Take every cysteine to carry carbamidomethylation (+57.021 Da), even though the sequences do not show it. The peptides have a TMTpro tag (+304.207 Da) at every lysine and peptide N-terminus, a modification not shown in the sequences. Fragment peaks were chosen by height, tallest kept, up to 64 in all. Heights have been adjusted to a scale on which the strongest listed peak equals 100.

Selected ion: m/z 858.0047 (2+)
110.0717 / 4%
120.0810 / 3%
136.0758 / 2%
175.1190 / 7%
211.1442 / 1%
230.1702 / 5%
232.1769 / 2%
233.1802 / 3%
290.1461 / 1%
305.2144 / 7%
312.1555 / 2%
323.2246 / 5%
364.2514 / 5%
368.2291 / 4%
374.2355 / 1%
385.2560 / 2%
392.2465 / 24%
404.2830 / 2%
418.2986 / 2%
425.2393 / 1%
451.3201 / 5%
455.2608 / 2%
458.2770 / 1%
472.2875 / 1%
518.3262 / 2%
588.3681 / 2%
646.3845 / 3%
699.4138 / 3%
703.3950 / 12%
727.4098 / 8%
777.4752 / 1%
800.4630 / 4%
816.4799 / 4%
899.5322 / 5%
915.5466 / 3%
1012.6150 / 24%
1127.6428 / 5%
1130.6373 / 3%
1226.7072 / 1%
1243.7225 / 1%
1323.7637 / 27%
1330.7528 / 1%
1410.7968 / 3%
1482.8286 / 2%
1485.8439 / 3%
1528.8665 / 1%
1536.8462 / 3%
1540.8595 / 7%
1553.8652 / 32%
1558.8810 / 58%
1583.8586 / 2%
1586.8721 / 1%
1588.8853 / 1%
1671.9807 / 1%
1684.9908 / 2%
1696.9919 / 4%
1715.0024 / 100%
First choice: SPVDIVTGGISPIR
Certainty: high
PTMs: only the fixed ones | Calculated mass: 1713.9950 Da | Mass error: -0.1 ppm | Bond coverage: 11 of 13 | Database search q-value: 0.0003 | Source protein: Lipopolysaccharide-responsive and beige-like anchor protein (LOC103056291, A0A9F2REL4) | Neutral mass: 1713.995 Da
Marked peaks: y1 175.1190, y3 385.2560, y4 472.2875, y7 699.4138, y8 800.4630, y9 899.5322, y10 1012.6150, y11 1127.6428, y12 1226.7072, y13 1323.7637, b1 392.2465, b3 588.3681, b4 703.3950, b5 816.4799, b6 915.5466, b9 1130.6373, b10 1243.7225, b11 1330.7528, y3-NH3 368.2291, y4-NH3 455.2608, a1 364.2514, p 1715.0024, int. PVD 312.1555, int. PVDI 425.2393, tag ion 305.2144

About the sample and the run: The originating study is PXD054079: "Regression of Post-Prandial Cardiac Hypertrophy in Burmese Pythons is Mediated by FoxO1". The sample derives from Python bivittatus. Experimental condition: material: heart ventricle tissue; mixed: pooled feeding timepoints (TMT multiplex). Proteins were subjected to digestion with trypsin. Data acquired on Q Exactive HF-X. Processing: isotope clusters collapsed and converted to charge 1; other peaks left as measured.